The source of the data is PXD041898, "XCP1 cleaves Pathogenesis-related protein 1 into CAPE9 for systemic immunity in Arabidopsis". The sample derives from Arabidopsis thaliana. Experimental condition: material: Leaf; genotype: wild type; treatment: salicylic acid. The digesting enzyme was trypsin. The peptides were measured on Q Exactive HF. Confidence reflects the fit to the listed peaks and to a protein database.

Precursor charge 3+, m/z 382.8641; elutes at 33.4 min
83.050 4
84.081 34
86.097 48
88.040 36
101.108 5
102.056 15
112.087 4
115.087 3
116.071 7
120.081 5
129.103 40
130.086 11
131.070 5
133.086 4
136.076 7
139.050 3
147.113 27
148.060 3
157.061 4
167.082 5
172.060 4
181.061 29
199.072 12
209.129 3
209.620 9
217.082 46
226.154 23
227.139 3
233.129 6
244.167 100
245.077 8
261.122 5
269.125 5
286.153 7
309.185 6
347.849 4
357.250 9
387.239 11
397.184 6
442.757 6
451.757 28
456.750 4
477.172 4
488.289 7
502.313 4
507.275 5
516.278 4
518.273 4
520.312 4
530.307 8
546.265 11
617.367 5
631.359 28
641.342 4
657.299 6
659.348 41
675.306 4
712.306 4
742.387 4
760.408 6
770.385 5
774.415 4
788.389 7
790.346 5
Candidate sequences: {"DEERPYLPK": "confident, 99%"}
Molecular formula: C51H79N13O17 | Intensity explained: 68% | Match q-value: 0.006 | Order not shown by the fragments: none
Assignments: 84.081 [imm K-NH3], 86.097 [imm L/I], 88.040 [a1+], 101.108 [imm K], 102.056 [imm E], 112.087 [imm R-NH3], 129.103 [y1-H2O+], 130.086 [y1-NH3+], 136.076 [imm Y], 147.113 [y1+], 217.082 [a2+], 226.154 [y2-H2O+], 227.139 [y2-NH3+], 233.129 [int. PY-CO], 244.167 [y2+], 245.077 [b2+], 261.122 [int. PY], 286.153 [int. ER], 309.185 [y5++], 357.250 [y3+], 387.239 [y6++], 442.757 [y7-H2O++], 451.757 [y7++], 507.275 [y8-H2O++], 516.278 [y8++], 520.312 [y4+], 530.307 [int. RPYL], 546.265 [int. ERPY], 617.367 [y5+], 790.346 [b6+]